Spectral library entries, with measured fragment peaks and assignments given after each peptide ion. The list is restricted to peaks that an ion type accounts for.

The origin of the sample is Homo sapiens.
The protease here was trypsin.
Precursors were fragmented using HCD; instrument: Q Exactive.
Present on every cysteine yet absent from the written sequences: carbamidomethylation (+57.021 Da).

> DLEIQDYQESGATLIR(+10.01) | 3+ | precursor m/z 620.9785
101.071	17	imm(Q)
102.055	21	imm(E)
129.065	5	int GA
136.075	52	imm(Y)
185.127	25	y1+
187.143	6	int TL-CO
197.128	8	int TL-H2O
201.123	100	a2+
215.139	10	int TL
216.097	3	int SGA
225.122	3	int LE-H2O
227.175	3	int LI
229.117	48	b2+
240.097	3	int QE-H2O
242.149	6	int IQ
243.134	3	int LE
244.092	11	int QD
258.108	7	int QE
292.129	3	int YQ
298.210	8	y2+
311.697	2	y6-H2O++
357.172	10	int IQD
358.160	34	b3+
407.157	5	int QDY
411.290	11	y3+
471.246	3	b4+
512.345	15	y4+
583.380	13	y5+
640.398	34	y6+
727.431	39	y7+
838.457	6	y8-H2O+
856.473	30	y8+
984.530	11	y9+
How sure: very high